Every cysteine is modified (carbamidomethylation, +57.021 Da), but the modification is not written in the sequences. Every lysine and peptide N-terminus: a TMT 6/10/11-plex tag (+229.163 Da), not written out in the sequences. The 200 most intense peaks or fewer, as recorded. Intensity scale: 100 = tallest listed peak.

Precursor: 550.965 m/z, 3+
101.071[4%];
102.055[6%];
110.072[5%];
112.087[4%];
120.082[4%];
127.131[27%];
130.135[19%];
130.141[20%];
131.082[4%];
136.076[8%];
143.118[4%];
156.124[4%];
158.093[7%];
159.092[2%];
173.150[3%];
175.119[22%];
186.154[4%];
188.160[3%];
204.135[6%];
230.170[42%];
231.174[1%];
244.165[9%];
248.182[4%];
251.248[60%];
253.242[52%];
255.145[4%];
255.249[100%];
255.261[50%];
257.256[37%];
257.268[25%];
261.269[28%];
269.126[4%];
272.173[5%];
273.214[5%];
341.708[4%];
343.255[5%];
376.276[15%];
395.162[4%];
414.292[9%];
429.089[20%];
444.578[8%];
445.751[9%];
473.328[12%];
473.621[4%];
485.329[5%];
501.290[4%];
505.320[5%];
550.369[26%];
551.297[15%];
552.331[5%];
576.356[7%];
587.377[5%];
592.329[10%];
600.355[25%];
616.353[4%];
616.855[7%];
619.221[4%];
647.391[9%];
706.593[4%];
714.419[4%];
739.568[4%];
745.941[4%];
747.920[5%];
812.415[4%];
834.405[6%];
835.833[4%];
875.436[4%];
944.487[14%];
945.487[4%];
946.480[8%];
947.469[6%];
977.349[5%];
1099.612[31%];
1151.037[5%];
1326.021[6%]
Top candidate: LAADM[Oxidation]QEAAEK
Conf.: 90%
Other candidates: n/a
PTMs: oxidation on M5
Monoisotopic mass: 1649.8700 Da
Explained intensity: 22%
Protein's organism: Cyprinodon variegatus
Observed mass: 1649.873 Da
Order not shown by the fragments: M5-E7
What each peak is:
m/z 376.276: y1 +K
m/z 505.320: y2 +E
m/z 576.356: y3 +A
m/z 647.391: y4 +A
m/z 343.255: b1 +L
m/z 414.292: b2 +A
m/z 485.329: b3 +A
m/z 600.355: b4 +D
m/z 101.071: Imm-Q
m/z 102.055: Imm-E
m/z 230.170: cleaved tag
m/z 127.131: tag reporter
m/z 130.135: tag reporter
m/z 130.141: tag reporter
m/z 231.174: cleaved tag M+1

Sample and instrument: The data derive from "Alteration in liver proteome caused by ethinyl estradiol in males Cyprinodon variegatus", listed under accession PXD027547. Organism of origin: Cyprinodon variegatus. Sample details: run type: fraction series; material: liver; sex: male; TMT mix: 5 ethinyl estradiol 100 ng/L pools and 5 solvent control (DMSO) pools; time: 7 days exposure. Digest: trypsin. Instrument = LTQ Orbitrap Elite.